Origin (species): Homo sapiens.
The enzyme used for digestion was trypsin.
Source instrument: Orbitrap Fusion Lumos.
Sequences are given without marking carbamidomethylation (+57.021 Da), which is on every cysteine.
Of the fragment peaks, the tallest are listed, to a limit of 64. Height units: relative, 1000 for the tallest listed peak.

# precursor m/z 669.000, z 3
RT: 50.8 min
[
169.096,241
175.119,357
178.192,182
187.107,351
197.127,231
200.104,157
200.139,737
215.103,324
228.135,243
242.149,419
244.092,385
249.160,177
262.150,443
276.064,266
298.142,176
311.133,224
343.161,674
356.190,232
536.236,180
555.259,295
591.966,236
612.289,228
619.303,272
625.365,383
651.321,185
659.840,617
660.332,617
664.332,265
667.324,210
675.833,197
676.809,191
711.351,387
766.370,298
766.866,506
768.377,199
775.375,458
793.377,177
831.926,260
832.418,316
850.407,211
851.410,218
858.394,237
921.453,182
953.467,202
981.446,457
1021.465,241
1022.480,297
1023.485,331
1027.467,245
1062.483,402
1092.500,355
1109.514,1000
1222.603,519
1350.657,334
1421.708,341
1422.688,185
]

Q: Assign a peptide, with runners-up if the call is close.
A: VDQLQAQLSTQEKEMEK
How sure: 0.99

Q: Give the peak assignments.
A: 536.236 [y4+]; 664.332 [y5+]; 793.377 [y6+]; 1022.480 [y8+]; 1109.514 [y9+]; 555.259 [y9++]; 1222.603 [y10+]; 1350.657 [y11+]; 675.833 [y11++]; 1421.708 [y12+]; 711.351 [y12++]; 775.375 [y13++]; 831.926 [y14++]; 953.467 [y16++]; 215.103 [b2+]; 343.161 [b3+]; 1092.500 [y9-NH3+]; 667.324 [y11-NH3++]; 766.866 [y13-NH3++]; 766.370 [b7-NH3+]; 187.107 [a2+]; 200.104 [int(QA)]; 242.149 [int(QL)]; 244.092 [int(DQ)]; 1023.485 [y8+ M+1]

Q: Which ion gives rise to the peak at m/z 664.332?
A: m/z 664.332 is due to y5+, that is, the last 5 residues (KEMEK), charge 1+.

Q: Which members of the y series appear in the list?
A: y4, y5, y6, y8, y9, y10, y11, y12, y13, y14 and y16.

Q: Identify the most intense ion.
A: The peak at m/z 1109.514 is assigned to y9+, which represents the last 9 residues (STQEKEMEK), charge 1+.

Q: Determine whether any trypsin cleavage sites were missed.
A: 1: after K13.